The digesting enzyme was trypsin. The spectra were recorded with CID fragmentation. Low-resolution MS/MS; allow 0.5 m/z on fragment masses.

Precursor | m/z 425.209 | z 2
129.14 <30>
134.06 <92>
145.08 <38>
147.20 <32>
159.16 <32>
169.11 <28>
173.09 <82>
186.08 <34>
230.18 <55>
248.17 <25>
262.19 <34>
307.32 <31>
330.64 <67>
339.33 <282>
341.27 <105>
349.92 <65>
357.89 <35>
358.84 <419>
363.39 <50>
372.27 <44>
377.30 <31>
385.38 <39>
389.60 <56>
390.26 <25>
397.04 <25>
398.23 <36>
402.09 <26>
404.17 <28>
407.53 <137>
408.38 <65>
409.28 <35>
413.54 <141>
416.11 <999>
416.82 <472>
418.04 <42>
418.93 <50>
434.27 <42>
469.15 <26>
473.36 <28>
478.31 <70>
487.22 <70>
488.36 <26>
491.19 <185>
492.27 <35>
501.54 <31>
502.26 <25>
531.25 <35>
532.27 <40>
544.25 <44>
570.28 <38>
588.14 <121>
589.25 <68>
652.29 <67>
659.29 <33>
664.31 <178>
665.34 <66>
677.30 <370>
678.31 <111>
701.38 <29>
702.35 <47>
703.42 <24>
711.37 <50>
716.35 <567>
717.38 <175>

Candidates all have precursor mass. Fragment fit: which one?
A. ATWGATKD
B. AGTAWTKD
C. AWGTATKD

Candidate A. Counting the matched b and y ions gives 14 for A, 10 for B and 10 for C.

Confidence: 99%
Peak assignments:
- y1, 134.06
- a2, 145.08
- immonium W, 159.16
- b2, 173.09
- y2, 262.19
- y6²⁺, 339.33
- b3-H2O, 341.27
- b7²⁺, 358.84
- b4-H2O, 398.23
- y4, 434.27
- b5-H2O, 469.15
- b5, 487.22
- b5 13C, 488.36
- y5, 491.19
- y5 13C, 492.27
- b6-H2O, 570.28
- b6, 588.14
- y6-H2O, 659.29
- y6, 677.30
- y6 13C, 678.31
- b7, 716.35
- b7 13C, 717.38